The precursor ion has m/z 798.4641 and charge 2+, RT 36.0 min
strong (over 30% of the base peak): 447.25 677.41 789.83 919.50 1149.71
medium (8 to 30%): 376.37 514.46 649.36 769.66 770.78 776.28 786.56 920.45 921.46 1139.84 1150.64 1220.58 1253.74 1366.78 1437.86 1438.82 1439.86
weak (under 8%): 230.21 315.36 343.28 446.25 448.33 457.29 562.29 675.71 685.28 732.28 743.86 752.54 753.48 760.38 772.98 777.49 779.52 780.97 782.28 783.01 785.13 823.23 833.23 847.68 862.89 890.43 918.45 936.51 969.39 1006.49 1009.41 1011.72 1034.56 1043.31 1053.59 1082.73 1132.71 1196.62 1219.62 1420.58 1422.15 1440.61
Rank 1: [+229.1629]-LNGYPFLDAK[+229.1629], 99%
Monoisotopic mass: 1594.9125 Da; Explained intensity: 66%; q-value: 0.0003; Protein's organism: Homo sapiens; Observed mass: 1594.914 Da
Peak identities: 1149.71 is b8; 447.25 is y2; 919.50 is y6; 789.83 is prec-H2O^2+; 677.41 is b4; 649.36 is a4; 1253.74 is y9; 376.37 is y1; 1220.58 is b9; 921.46 is b6; 1139.84 is y8; 920.45 is y6 13C; 514.46 is b3; 1150.64 is b8 13C; 343.28 is b1; 1034.56 is b7; 1082.73 is y7; 562.29 is y3; 457.29 is b2; 448.33 is y2 13C; 315.36 is a1; 1132.71 is b8-NH3

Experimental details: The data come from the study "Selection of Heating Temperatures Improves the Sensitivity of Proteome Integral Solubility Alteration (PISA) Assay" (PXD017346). Sample organism: Homo sapiens. Recorded for this sample: material: cell line lysate. The protease used was trypsin. Instrument used: Orbitrap Fusion. Fragmentation used: CID. Fragment masses are of low resolution, good to about 0.5 m/z.